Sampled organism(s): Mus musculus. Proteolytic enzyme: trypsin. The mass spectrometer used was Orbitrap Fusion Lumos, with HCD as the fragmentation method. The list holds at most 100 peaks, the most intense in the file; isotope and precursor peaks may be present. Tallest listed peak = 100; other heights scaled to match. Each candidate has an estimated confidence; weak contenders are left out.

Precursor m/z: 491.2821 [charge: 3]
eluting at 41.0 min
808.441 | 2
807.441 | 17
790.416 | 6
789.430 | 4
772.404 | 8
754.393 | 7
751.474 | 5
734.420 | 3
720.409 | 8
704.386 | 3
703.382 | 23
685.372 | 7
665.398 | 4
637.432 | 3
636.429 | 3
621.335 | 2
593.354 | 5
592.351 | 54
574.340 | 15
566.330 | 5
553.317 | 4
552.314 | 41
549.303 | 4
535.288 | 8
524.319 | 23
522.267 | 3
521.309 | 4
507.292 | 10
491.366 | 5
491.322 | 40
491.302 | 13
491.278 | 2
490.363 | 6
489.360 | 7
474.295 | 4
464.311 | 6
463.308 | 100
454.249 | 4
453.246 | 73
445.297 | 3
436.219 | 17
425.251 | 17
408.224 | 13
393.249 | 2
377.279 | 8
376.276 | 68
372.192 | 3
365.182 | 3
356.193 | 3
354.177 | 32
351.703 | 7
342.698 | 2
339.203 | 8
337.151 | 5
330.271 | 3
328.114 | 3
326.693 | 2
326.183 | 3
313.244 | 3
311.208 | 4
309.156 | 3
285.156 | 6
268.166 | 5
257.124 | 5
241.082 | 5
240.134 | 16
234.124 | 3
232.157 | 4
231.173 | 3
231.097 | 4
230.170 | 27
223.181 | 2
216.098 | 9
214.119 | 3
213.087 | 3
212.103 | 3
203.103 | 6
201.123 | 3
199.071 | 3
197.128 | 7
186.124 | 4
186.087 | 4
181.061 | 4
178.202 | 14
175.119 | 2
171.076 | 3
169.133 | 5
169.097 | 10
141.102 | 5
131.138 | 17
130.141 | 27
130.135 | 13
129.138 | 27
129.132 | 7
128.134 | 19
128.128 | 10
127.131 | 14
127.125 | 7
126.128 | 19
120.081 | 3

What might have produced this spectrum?
  VPAANVLSQESK(+229.16) - 0.99

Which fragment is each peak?
126.13  reporter ion
127.13  reporter ion
127.13  reporter ion
128.13  reporter ion
128.13  reporter ion
129.13  reporter ion
129.14  reporter ion
130.14  reporter ion
130.14  reporter ion
131.14  reporter ion
141.10  PA-CO internal
169.10  PA internal
169.13  a2+
186.09  AN internal
186.12  NV-CO internal
197.13  b2+
201.12  LS internal
214.12  NV internal
216.10  SQ internal
230.17  cleaved tag
231.17  cleaved tag isotope
232.16  y2++
240.13  PAA internal
257.12  AAN internal
268.17  b3+
285.16  ANV internal
311.21  a4+
339.20  b4+
351.70  y4-H2O++
354.18  PAAN internal
356.19  AANV internal
376.28  y1+
377.28  y1+ isotope
425.25  a5+
436.22  b5-NH3+
445.30  y2-H2O+
453.25  b5+
454.25  b5+ isotope
463.31  y2+
464.31  y2+ isotope
524.32  a6+
535.29  b6-NH3+
552.31  b6+
553.32  b6+ isotope
566.33  PAANVL internal
574.34  y3-H2O+
592.35  y3+
593.35  y3+ isotope
665.40  b7+
703.38  y4-NH3+
704.39  y4-NH3+ isotope
720.41  y4+
734.42  b8-H2O+
789.43  y5-H2O+
790.42  y5-NH3+
807.44  y5+
808.44  y5+ isotope

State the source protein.
Isovaleryl-CoA dehydrogenase, mitochondrial (Ivd, Q9JHI5), residues 261 to 272.

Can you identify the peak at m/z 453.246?
The identity of the m/z 453.246 peak is b5+: the first 5 residues (VPAAN), charge 1+.

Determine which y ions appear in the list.
y1, y2, y3, y4 and y5.